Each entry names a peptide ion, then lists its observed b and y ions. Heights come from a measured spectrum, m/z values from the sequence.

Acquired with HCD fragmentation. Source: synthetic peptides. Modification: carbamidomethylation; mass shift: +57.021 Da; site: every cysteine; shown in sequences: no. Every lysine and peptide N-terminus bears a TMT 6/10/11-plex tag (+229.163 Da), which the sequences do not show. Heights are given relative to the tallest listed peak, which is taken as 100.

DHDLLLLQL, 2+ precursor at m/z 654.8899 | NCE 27
'468.771','100' <b6(2+)>
'412.229','83' <b5(2+)>
'260.160','28' <y2>
'525.313','27' <b7(2+)>
'589.343','26' <b8(2+)>
'936.535','24' <b6>
'1049.619','21' <b7>
'823.451','20' <b5>
'355.687','18' <b4(2+)>
'373.245','12' <y3>
'710.367','8' <b4>
'597.283','5' <b3>
'486.329','3' <y4>
'482.256','1' <b2>

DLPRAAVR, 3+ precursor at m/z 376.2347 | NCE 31
'391.753','100' <y7(2+)>
'345.197','61' <b1>
'458.281','44' <b2>
'416.262','35' <y4>
'175.119','32' <y1>
'427.258','26' <b6(2+)>
'555.334','18' <b3>
'476.793','16' <b7(2+)>
'356.221','15' <b4(2+)>
'335.211','13' <y6(2+)>
'572.363','8' <y5>
'274.187','5' <y2>
'286.685','2' <y5(2+)>
'669.415','1' <y6>
'853.509','1' <b6>

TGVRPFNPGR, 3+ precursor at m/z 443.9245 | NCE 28
'322.208','100' <b4(2+)>
'501.290','84' <b7(2+)>
'687.357','73' <y6>
'578.327','67' <b9(2+)>
'487.308','40' <b3>
'329.193','33' <y3>
'175.119','32' <y1>
'443.236','28' <y4>
'344.182','24' <y6(2+)>
'388.239','24' <b2>
'500.278','11' <y9(2+)>
'590.305','9' <y5>
'549.817','5' <b8(2+)>
'165.100','4' <y3(2+)>
'331.218','4' <b1>

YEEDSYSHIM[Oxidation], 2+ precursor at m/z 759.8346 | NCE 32
'1103.473','100' <b7>
'1016.441','34' <b6>
'620.770','33' <b8(2+)>
'766.346','30' <b4>
'853.378','29' <b5>
'279.137','12' <y2>
'677.312','11' <b9(2+)>
'416.196','9' <y3>
'1240.532','8' <b8>
'166.053','7' <y1>
'522.276','5' <b2>
'651.319','5' <b3>
'393.234','4' <b1>
'503.228','4' <y4>
'753.324','3' <y6>

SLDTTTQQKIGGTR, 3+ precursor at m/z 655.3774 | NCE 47
'545.313','100' <b3>
'317.202','63' <b1>
'175.119','56' <y1>
'390.210','33' <y4>
'430.286','33' <b2>
'646.361','23' <b4>
'503.294','19' <y5>
'747.409','11' <b5>
'333.188','9' <y3>
'276.167','5' <y2>
'848.456','5' <b6>
'710.409','4' <y11(2+)>
'976.515','4' <b7>
'816.472','3' <b11(2+)>
'860.552','3' <y6>
'430.779','2' <y6(2+)>
'494.809','2' <y7(2+)>
'731.419','2' <b9(2+)>
'988.610','2' <y7>
'1104.573','2' <b8>
'1116.669','2' <y8>